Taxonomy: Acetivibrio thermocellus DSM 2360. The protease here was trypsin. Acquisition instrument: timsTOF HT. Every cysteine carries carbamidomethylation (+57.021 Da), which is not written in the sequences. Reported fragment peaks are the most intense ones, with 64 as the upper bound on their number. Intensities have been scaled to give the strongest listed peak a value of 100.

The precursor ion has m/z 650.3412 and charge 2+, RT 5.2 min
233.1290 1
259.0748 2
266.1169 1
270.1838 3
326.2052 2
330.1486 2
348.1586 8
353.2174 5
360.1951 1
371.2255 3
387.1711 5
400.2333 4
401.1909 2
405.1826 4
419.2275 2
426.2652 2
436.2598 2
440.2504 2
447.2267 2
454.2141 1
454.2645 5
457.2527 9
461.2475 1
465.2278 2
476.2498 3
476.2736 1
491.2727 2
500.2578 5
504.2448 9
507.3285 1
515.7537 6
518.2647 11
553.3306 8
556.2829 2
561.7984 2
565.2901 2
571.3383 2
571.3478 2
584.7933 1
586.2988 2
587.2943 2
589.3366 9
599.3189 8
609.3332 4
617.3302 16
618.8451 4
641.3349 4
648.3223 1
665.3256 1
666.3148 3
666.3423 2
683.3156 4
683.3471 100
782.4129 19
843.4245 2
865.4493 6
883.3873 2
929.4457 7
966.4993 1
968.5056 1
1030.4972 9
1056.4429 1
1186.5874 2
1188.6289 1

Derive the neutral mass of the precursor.
Taking the proton mass 1.00728 off the m/z and then multiplying by 2 gives 1298.668 Da.

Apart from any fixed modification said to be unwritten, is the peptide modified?
Yes - oxidation on M5.

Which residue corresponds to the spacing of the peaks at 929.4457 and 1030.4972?
The gap is 101.0515, which matches threonine (T), residue mass 101.0477.

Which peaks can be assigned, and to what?
270.1838 (b3), 330.1486 (VTM[Oxidation]-H2O internal), 348.1586 (VTM[Oxidation] internal), 353.2174 (b4-H2O), 371.2255 (b4), 400.2333 (y4), 405.1826 (GVTM[Oxidation] internal), 447.2267 (VTM[Oxidation]V internal), 454.2645 (b5-CH4SO), 457.2527 (y5), 465.2278 (y9++), 500.2578 (b5-H2O), 515.7537 (y10++), 518.2647 (b5), 553.3306 (b6-CH4SO), 556.2829 (y11-H2O++), 565.2901 (y11++), 584.7933 (y12-H2O++), 586.2988 (y6), 589.3366 (a6), 599.3189 (b6-H2O), 617.3302 (b6), 641.3349 (prec-H2O++), 665.3256 (y7-H2O), 666.3148 (y7-NH3), 683.3471 (y7), 782.4129 (y8), 843.4245 (b8), 865.4493 (y9-CH4SO), 929.4457 (y9), 966.4993 (y10-CH4SO), 1030.4972 (y10), 1186.5874 (y12)

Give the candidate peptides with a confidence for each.
IGVTM[Oxidation]VPEGPAGR
Confidence in the match: very high, 99%
Competing matches: none

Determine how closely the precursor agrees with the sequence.
Calculated m/z 650.3399 implies an error of +2.0 ppm.

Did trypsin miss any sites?
No, none.

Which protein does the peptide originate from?
Extracellular solute-binding protein family 1 (Cthe_1020, A3DE73), residues 316 to 328.